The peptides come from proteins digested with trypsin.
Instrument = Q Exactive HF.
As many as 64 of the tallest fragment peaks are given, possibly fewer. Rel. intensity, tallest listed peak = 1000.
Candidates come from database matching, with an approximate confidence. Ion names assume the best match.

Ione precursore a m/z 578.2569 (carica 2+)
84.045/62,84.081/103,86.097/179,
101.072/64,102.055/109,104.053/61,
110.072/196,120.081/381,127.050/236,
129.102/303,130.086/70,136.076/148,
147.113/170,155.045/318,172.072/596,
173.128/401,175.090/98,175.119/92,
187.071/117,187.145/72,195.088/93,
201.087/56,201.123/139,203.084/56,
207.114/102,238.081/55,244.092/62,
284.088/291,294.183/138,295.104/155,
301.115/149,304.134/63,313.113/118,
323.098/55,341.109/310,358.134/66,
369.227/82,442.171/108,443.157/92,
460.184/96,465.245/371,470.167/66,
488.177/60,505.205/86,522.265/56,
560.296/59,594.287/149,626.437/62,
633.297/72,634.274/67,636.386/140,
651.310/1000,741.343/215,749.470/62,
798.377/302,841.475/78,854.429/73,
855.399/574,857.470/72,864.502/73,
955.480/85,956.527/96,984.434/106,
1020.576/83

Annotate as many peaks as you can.
immonium E-H2O 84.045, immonium K-NH3 84.081, immonium E 102.055, immonium F 120.081, y1-H2O 129.102, y1-NH3 130.086, y1 147.113, b2-NH3 155.045, b2 172.072, internal EG 187.071, internal NE 244.092, b3-NH3 284.088, y2 294.183, b3 301.115, b4-NH3 341.109, b4 358.134, y4 465.245, b5-NH3 488.177, b5 505.205, y5 594.287, y6-H2O 633.297, y6 651.310, y7 798.377, y8 855.399, y9 984.434

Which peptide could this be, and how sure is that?
GNEGFGEGNFK
Conf.: 99%
Lower-ranked matches: -

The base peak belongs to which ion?
The signal at m/z 651.310 is annotated y6: the last 6 residues (GEGNFK), charge 1+.

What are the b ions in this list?
b2, b3, b4 and b5.

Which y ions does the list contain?
y1, y2, y4, y5, y6, y7, y8 and y9.

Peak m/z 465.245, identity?
m/z 465.245: y4, the last 4 residues (GNFK), charge 1+.